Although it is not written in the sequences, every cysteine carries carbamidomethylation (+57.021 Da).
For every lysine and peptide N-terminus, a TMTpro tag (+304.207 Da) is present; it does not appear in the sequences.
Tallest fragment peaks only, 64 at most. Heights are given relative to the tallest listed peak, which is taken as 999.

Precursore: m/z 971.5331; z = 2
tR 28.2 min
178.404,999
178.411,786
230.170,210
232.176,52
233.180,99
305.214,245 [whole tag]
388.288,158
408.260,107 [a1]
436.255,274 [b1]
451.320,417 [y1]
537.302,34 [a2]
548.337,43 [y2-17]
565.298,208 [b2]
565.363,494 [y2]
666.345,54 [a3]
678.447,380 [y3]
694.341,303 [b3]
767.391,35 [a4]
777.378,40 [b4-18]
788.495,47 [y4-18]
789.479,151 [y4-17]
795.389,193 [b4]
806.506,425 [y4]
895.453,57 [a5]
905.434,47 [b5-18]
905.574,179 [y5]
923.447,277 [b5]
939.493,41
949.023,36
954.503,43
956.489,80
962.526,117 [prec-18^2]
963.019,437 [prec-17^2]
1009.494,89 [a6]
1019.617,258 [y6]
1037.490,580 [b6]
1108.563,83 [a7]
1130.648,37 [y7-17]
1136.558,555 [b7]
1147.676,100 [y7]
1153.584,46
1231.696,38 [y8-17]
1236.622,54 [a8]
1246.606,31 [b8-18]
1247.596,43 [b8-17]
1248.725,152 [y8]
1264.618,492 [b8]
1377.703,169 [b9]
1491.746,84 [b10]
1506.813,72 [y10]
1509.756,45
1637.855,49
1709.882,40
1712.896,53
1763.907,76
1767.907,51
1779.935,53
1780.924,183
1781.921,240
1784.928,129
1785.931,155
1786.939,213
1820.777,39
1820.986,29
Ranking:
1. MEETQNVQLNK, confident, 99%
Modifications: only the fixed ones
Molecular formula: C70[13C]14H142N18[15N]4O27S
Monoisotopic mass: 1941.0487 Da
Bonds covered: 10 of 10
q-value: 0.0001
Protein match: Vacuolar protein sorting-associated protein 37B (VPS37B, Q9H9H4)
Observed mass: 1941.052 Da
Stretches of unproven order: none

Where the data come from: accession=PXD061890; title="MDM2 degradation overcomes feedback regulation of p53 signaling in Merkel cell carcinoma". The sample comes from Homo sapiens. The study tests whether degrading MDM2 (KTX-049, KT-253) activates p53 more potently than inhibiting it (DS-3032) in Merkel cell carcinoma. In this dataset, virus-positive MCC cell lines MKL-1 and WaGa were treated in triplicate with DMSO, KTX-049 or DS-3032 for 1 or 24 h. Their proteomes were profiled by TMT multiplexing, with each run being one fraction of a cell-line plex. Cleaved with trypsin. Precursors were fragmented using HCD; instrument: Orbitrap Fusion Lumos.